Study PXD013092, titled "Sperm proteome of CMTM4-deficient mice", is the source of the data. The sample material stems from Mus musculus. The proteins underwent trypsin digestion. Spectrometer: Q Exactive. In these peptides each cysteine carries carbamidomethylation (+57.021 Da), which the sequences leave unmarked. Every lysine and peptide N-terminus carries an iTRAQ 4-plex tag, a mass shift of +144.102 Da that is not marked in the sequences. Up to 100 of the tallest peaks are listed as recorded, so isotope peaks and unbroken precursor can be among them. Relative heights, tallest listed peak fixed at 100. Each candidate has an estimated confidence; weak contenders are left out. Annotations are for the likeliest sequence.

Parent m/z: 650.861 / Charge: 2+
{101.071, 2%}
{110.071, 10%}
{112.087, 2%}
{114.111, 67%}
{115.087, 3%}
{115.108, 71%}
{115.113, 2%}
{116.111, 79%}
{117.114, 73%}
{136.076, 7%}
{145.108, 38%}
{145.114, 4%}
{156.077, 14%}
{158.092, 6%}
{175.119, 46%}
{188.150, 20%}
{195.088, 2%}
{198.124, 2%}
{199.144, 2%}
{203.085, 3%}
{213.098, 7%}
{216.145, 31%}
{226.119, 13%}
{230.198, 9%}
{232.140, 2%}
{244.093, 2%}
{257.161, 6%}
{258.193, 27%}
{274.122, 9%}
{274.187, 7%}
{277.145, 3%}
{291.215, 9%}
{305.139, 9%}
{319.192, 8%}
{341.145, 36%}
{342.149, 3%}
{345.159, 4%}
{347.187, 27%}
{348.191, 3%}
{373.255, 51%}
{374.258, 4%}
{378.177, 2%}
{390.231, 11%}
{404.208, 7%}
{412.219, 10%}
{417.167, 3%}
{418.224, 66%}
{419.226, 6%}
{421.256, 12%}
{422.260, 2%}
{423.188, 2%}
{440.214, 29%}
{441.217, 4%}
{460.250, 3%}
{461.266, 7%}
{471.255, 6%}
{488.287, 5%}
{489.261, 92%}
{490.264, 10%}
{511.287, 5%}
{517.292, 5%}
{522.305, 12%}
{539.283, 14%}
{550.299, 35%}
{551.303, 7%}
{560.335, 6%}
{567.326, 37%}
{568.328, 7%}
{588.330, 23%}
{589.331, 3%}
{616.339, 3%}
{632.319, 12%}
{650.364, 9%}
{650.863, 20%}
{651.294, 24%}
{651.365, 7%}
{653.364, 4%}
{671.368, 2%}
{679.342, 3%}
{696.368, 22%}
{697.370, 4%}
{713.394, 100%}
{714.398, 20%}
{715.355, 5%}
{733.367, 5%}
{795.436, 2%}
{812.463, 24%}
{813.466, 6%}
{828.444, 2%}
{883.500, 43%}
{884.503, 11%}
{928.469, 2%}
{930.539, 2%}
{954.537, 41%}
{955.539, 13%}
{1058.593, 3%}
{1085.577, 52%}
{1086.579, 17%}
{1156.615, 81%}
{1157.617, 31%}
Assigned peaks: 175.119: y1, 274.187: y2, 373.255: y3, 488.287: y4, 616.339: y5, 713.394: y6, 812.463: y7, 883.500: y8, 954.537: y9, 1085.577: y10, 216.145: b1, 347.187: b2, 418.224: b3, 489.261: b4, 588.330: b5, 928.469: b8, 158.092: y1-NH3, 257.161: y2-NH3, 696.368: y6-NH3, 471.255: b4-H2O, 795.436: b7-H2O, 188.150: a1, 319.192: a2, 390.231: a3, 461.266: a4, 560.335: a5, 650.863: precursor(2+), 198.124: int. PQ-CO, 199.144: int. VV, 203.085: int. MA, 226.119: int. PQ, 244.093: int. QD, 274.122: int. MAA, 341.145: int. PQD, 440.214: int. VPQD, 539.283: int. PQDVV, 101.071: imm Q, 112.087: imm R-NH3, 145.108: tag ion, 114.111: tag reporter, 115.108: tag reporter, 115.113: tag reporter, 116.111: tag reporter, 117.114: tag reporter, 342.149: int. PQD isotope, 348.191: b2 isotope, 374.258: y3 isotope, 419.226: b3 isotope, 441.217: int. VPQD isotope, 490.264: b4 isotope, 589.331: b5 isotope, 651.365: precursor(2+) isotope, 697.370: y6-NH3 isotope, 714.398: y6 isotope, 813.466: y7 isotope, 884.503: y8 isotope, 955.539: y9 isotope, 1086.579: y10 isotope
Putative IDs:
  AMAAVPQDVVR	0.99
Elemental formula: C53[13C]3H97N16[15N]O16S
Theoretical neutral mass: 1299.7091 Da
Intensity explained: 74%
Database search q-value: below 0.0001
Protein: BOS complex subunit NCLN (Ncln, Q8VCM8)
Location: 115-125
Taxon: Mus musculus
Observed mass: 1299.707 Da
Order taken from the database: none